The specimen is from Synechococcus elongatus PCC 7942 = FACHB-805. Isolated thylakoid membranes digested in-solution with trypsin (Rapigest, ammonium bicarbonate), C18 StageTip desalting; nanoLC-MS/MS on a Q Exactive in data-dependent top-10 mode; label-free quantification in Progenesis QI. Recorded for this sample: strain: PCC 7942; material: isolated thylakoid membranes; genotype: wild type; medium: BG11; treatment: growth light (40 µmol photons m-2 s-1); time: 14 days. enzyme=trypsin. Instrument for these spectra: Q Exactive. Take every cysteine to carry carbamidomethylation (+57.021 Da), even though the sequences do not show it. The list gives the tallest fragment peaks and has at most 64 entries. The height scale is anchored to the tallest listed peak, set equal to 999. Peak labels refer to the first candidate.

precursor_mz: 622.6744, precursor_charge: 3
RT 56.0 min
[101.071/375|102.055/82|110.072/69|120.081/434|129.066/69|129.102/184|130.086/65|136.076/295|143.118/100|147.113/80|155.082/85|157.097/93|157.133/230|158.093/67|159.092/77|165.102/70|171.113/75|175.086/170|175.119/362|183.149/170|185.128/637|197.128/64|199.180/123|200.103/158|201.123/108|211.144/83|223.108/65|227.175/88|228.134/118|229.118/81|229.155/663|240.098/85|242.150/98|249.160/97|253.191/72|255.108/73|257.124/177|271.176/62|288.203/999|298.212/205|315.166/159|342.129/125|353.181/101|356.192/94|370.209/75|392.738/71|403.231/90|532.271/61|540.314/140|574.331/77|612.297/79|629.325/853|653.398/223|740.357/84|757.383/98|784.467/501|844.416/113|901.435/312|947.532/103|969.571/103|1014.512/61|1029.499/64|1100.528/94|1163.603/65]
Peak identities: 175.119 y1 +R; 288.203 y2 +L; 403.231 y3 +D; 532.271 y4 +E; 629.325 y5 +P; 315.166 y5^2; 757.383 y6 +Q; 844.416 y7 +S; 901.435 y8 +G; 1029.499 y9 +Q; 1100.528 y10 +A; 185.128 b2 +IA; 540.314 b5 +VQQ; 653.398 b6 +L; 158.093 y1-NH3; 271.176 y2-NH3; 612.297 y5-NH3; 740.357 y6-NH3; 157.133 a2; 143.118 internal AV-CO; 171.113 internal AV; 199.180 internal LL-CO; 200.103 internal AQ; 201.123 internal DL-CO; 227.175 internal LL; 228.134 internal VQ; 229.118 internal DL; 242.150 internal QL; 257.124 internal QQ; 342.129 internal PED; 356.192 internal VQQ; 370.209 internal QQL; 101.071 imm(Q); 102.055 imm(E)
Ranking:
1. IAVQQLLAQGSQPEDLR, 0.99
Molecular formula: C80H136N24O27; Error: +0.4 ppm; Intensity explained: 60%; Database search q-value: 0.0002; Species: Synechococcus elongatus; Precursor neutral mass: 1865.001 Da
Probably co-isolated: IALYPLSAGAIR, charge 2, m/z 622.87; its peaks: 298.212 b3; 574.331 y6; 784.467 y8; 947.532 y9